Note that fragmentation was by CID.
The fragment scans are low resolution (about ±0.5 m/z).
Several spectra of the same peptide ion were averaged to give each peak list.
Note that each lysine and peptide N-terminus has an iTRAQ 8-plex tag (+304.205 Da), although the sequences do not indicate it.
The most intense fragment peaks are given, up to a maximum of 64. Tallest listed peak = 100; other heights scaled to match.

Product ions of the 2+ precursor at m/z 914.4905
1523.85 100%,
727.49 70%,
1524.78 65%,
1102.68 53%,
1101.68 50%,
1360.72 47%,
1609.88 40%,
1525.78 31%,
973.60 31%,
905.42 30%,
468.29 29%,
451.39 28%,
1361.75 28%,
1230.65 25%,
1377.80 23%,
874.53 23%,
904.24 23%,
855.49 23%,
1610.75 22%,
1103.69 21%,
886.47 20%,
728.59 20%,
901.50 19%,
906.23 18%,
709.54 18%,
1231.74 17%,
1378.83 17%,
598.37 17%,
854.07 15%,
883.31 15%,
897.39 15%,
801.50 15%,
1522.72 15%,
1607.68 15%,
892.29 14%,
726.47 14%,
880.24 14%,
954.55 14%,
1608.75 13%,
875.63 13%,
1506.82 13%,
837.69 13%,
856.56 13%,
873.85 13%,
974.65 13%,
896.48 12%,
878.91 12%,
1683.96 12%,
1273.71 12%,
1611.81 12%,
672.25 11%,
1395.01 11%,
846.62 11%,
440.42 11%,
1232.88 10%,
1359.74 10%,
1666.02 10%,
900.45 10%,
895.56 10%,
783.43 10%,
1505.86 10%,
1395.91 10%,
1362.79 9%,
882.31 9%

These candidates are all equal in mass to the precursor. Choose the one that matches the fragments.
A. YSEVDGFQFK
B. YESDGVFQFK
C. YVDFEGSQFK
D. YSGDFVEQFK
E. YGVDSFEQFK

Selected: D, YSGDFVEQFK. How many b and y ions does each candidate match? 11 for A, 11 for B, 8 for C, 15 for D and 10 for E.

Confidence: very strong
Fragment annotation: 727.49 (b4), 1102.68 (b7), 1101.68 (y6), 1360.72 (y9), 973.60 (b6), 905.42 (parent-H2O++), 468.29 (b1), 451.39 (y1), 1361.75 (y9 isotope), 1230.65 (b8), 1377.80 (b9), 874.53 (b5), 855.49 (y4), 1103.69 (b7 isotope), 728.59 (b4 isotope), 709.54 (y3-NH3 or b4-H2O), 1231.74 (b8 isotope), 1378.83 (b9 isotope), 598.37 (y2), 726.47 (y3), 954.55 (y5), 875.63 (b5 isotope), 856.56 (y4 isotope), 974.65 (b6 isotope), 1273.71 (y8), 440.42 (a1), 1359.74 (b9-H2O)